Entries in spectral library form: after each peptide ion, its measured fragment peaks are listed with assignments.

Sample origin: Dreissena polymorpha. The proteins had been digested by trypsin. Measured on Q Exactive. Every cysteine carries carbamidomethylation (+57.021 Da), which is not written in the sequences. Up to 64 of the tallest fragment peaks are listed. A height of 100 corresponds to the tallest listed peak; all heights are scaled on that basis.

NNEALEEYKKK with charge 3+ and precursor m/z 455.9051
98.024 5
102.055 19 imm(E)
125.035 3
129.102 100 y(1)-H2O
130.086 16 y(1)-NH3
136.076 14 imm(Y)
147.113 19 y(1)
157.133 22
173.092 4
184.072 13
185.127 5
185.165 50
186.123 15
195.040 12
201.086 10
212.067 13 b(2)-NH3
213.160 17
213.240 5
213.263 8
214.119 8
215.139 12
226.082 5
228.134 3
229.093 11 b(2)
239.161 11
243.131 15
244.165 13
254.076 8
257.196 14 y(2)-H2O
259.092 10
275.208 19 y(2)
281.077 8
282.072 4
283.685 9 y(4)^2
292.164 16
296.088 4
307.103 4
308.086 3
324.081 12
327.202 13
339.203 7 y(5)-H2O^2
341.109 4 b(3)-NH3
349.114 7
372.175 4 LEE internal
394.717 11
395.211 5
403.302 11 y(3)
403.722 24 y(6)-H2O^2
412.728 10 y(6)^2
460.265 10 y(7)-H2O^2
469.269 30 y(7)^2
486.303 30
504.787 12 y(8)^2
549.304 3 EYKK internal
560.305 4 y(9)-H2O^2
566.364 9 y(4)
585.371 11
677.400 4 y(5)-H2O
682.388 4
695.406 21 y(5)
699.414 44
806.440 5 y(6)-H2O
812.497 4
824.454 28 y(6)
Probability correct: 99%

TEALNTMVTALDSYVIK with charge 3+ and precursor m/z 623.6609
129.102 77 y(1)-H2O
130.087 39 y(1)-NH3
136.076 53 imm(Y)
140.071 23
145.061 20
145.097 40 TA-CO internal
147.113 79 y(1)
157.133 27 AL-CO internal
161.092 14
171.076 19
173.056 25
173.092 32 TA internal
183.112 23 VT-H2O internal
185.128 21 AL internal
201.123 14 VT internal
203.103 60 a(2)
216.097 25 NT internal
229.119 13 LD internal
231.098 71 b(2)
242.186 15 y(2)-H2O
251.102 17 SY internal
260.197 82 y(2)
298.213 19
302.134 58 b(3)
343.123 13
348.121 23 DSY-H2O internal
350.170 22 SYV internal
359.266 31 y(3)
366.131 31 DSY internal
373.281 17
411.297 19
415.215 17 b(4)
444.317 21
465.202 26
522.334 14 y(4)
529.260 19 b(5)
554.308 25
557.401 40
578.282 22
594.290 17
602.389 20
609.361 56 y(5)
612.299 52 b(6)-H2O
613.294 41
630.315 43 b(6)
631.309 15
649.319 15
670.487 35
688.414 49
724.388 83 y(6)
731.930 71
732.444 35
743.342 35 b(7)-H2O
744.329 35 b(7)-NH3
761.350 17 b(7)
782.454 34
783.572 44
837.473 99 y(7)
908.511 54 y(8)
909.502 25
911.668 23
1009.556 100 y(9)
1090.590 20
1108.626 25 y(10)
Probability correct: 99%

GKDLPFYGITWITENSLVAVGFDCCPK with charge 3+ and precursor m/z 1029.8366
215.138 3 IT internal
217.133 11 PF-CO internal
226.155 5 y(2)-H2O
231.097 7 TE internal
244.165 21 y(2)
245.129 11 PF internal
249.159 3
260.139 5 TW-CO internal
288.134 10 TW internal
301.151 7 b(3)
315.165 5 NSL internal
345.139 5 TEN internal
401.218 5 ITW internal
404.198 16 y(3)
408.191 8 PFY internal
414.159 5
414.232 14 b(4)
432.171 5 TENS internal
458.234 3
465.212 7 PFYG internal
480.153 3 GFDC internal
506.226 3
527.249 3
550.305 6
564.227 37 y(4)
578.293 8 PFYGI internal
658.348 5 b(6)
661.333 5
679.239 13
814.420 6
821.421 10 b(7)
826.322 23 y(6)
847.412 6
865.422 5
878.432 7 b(8)
883.343 100 y(7)
885.332 11
912.445 3
959.491 3 b(17)-H2O^2
978.505 6
979.494 3
982.411 50 y(8)
984.429 5
991.517 13 b(9)
1002.502 5
1053.448 86 y(9)
1061.537 3
1074.555 3 b(10)-H2O
1079.547 3
1092.572 7 b(10)
1152.514 50 y(10)
1158.628 10
1159.145 4
1244.692 3
1259.655 5
1265.588 11 y(11)
1266.614 7
1278.645 8 b(11)
1311.677 7
1352.630 7 y(12)
1391.728 13 b(12)
1392.714 12
1466.684 7 y(13)
1696.738 6 y(15)
Probability correct: 99%

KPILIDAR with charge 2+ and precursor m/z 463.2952
70.066 24 imm(P)
72.081 5
74.061 2
84.045 1
84.081 100 imm(K-NH3)
85.040 7
86.097 14 imm(L/I)
88.040 14 imm(D)
101.108 8 a(1)
110.072 2
111.092 1
112.088 1 imm(R-NH3)
116.070 2
120.080 7
129.102 30
130.086 4
131.045 23
136.075 2
147.113 2
158.092 2 y(1)-NH3
165.139 3
175.119 16 y(1)
181.134 2
183.149 24 PI-CO internal
186.016 5
208.144 2 b(2)-H2O
209.127 2 b(2)-NH3
211.144 16 PI internal
226.155 6 b(2)
227.176 2 IL internal
229.129 2 y(2)-NH3
246.156 86 y(2)
267.114 1
285.122 4
302.149 4
304.201 2
321.228 9 b(3)-H2O
322.211 1 b(3)-NH3
324.229 7 PIL internal
339.239 6 b(3)
360.028 6
361.181 6 y(3)
399.247 7 y(7)^2
409.317 1
413.244 2
417.220 2
452.323 2 b(4)
454.287 4 p-H2O^2
454.782 4 p-NH3^2
456.254 2 y(4)-H2O
474.266 11 y(4)
486.776 1
516.289 5
552.337 4 PILID internal
587.351 38 y(5)
662.424 2 b(6)-H2O
671.407 2
680.437 4 b(6)
700.435 23 y(6)
797.487 42 y(7)
Probability correct: 99%

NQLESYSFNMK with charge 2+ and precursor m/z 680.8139
98.024 9
101.072 3 imm(Q)
115.050 16
120.081 15 imm(F)
129.066 3
129.102 14 y(1)-H2O
130.087 8 y(1)-NH3
132.077 87
132.088 3
136.076 14 imm(Y)
147.113 19 y(1)
159.091 3
181.061 9
184.072 7
197.129 4
198.087 8
199.071 2
207.113 4 SF-CO internal
209.056 26
214.154 2
215.115 3 a(2)
223.108 3 SY-CO internal
225.098 6 b(2)-H2O
226.082 62 b(2)-NH3
235.108 25 SF internal
243.109 100 b(2)
243.130 5
246.091 2 NM internal
251.103 5 SY internal
262.119 7 FN internal
278.153 15 y(2)
280.130 6
293.159 13
294.145 8
297.155 6
304.968 3
311.172 4
312.158 3
320.126 3
321.156 9
322.141 9
339.167 8 b(3)-NH3
349.149 11 SFN internal
356.193 24 b(3)
375.170 17 y(3)-NH3
381.174 2
392.196 28 y(3)
431.159 3
449.170 7
451.182 3
467.194 2
522.239 3 y(4)-NH3
539.265 18 y(4)
609.272 3 y(5)-NH3
626.298 34 y(5)
637.346 4
789.361 24 y(6)
858.382 4 y(7)-H2O
876.393 39 y(7)
987.425 15 y(8)-H2O
1005.431 35 y(8)
1043.570 3
1118.519 40 y(9)
1229.519 2
Probability correct: 99%

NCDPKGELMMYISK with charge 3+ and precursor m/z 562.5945
120.081 86
127.087 24
129.102 100 y(1)-H2O
130.086 17 y(1)-NH3
132.077 29
133.043 5 imm(C(cam))
136.076 86 imm(Y)
145.061 10
147.113 26 y(1)
158.092 5
159.091 20
175.119 43
183.113 13
186.124 5
201.123 14
213.087 5
214.051 14
216.135 12 y(2)-H2O
221.129 9
226.155 26
228.135 5
231.114 5
234.145 56 y(2)
234.650 5
249.124 5
249.159 19
258.054 5 b(2)-NH3
263.088 11
267.114 14
275.081 15 b(2)
276.166 5
283.142 5
295.111 15
303.213 36
347.228 19 y(3)
357.249 10
371.240 11
390.106 6 b(3)
412.216 13 PKGE internal
423.235 12
426.152 11 MMY internal
468.292 42
510.292 24 y(4)
515.293 11
525.300 16 PKGEL internal
550.261 20
600.312 5 y(10)^2
609.317 25
631.356 11
641.336 32 y(5)
648.843 10 y(11)^2
662.365 5
722.392 15
772.377 24 y(6)
777.379 13
778.410 5
801.324 5 b(7)
820.507 6
851.445 20
856.435 5
876.447 5
904.395 10
905.403 14
1071.522 17 y(9)
Probability correct: 99%